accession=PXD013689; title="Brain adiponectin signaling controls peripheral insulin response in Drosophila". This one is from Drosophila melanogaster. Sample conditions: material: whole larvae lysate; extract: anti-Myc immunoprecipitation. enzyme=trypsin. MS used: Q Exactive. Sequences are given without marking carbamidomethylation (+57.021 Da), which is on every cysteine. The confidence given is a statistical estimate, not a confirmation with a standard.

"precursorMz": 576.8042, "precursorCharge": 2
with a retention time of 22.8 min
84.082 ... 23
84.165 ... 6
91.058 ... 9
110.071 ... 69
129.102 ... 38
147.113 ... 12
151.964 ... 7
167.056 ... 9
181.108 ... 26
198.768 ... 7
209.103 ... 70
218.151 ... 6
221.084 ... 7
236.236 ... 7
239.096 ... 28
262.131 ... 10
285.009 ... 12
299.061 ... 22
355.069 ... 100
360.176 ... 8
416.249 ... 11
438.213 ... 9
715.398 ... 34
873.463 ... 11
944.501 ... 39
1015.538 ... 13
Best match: HAASAPTTPTAK, almost certain
Modified residues: none; Elemental formula: C49H81N15O17; Calculated monoisotopic mass: 1151.5935 Da; Precursor mass error: +0.3 ppm; Explained intensity: 64%; Order not shown by the fragments: S4-A5, P6-T8, P9-T10
Explained peaks: y1 (147.11); y2 (218.15); y4 (416.25); y7 (715.40); y9 (873.46); y10 (944.50); y11 (1015.54); b2 (209.10); b5 (438.21); y1-H2O (129.10); b3-H2O (262.13); b8-H2O++ (360.18); a2 (181.11); imm(K-NH3) (84.08); imm(H) (110.07)